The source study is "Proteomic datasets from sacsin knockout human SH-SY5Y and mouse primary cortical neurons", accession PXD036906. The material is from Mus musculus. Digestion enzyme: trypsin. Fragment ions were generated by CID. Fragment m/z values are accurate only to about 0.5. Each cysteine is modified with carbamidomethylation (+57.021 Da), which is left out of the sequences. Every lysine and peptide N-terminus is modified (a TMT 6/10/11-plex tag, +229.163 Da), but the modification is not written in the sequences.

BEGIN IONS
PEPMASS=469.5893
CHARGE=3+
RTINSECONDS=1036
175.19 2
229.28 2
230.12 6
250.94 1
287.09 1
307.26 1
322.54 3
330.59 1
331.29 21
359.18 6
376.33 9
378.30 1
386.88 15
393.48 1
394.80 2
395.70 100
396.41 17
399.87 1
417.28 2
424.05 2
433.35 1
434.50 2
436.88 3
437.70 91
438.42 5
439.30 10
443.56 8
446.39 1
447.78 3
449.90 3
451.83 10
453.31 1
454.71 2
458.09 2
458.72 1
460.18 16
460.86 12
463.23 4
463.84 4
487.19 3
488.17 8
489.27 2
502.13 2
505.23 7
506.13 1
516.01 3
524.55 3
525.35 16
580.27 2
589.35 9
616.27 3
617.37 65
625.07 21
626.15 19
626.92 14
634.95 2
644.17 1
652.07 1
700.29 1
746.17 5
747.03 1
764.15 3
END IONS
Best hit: EEEEREK (almost certain)
Modified residues: only the fixed ones
Chemical formula: C53[13C]8H101N13[15N]2O22
Calculated monoisotopic mass: 1405.7455 Da
Precursor mass error: +0.4 ppm
Explained intensity: 48%
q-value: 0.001
Neutral mass: 1405.746 Da
Residues the ladder does not order: E1-E2
Peaks accounted for:
y3^2 or a1 331.29
y1 376.33
y4-H2O^2 386.88
y4^2 395.70
b5^2 451.83
y5^2 or a2 460.18
y2-H2O 487.19
b2 488.17
b2+i 489.27
y2 505.23
y2+i 506.13
a3 589.35
b3 617.37
b4 746.17
b4+i 747.03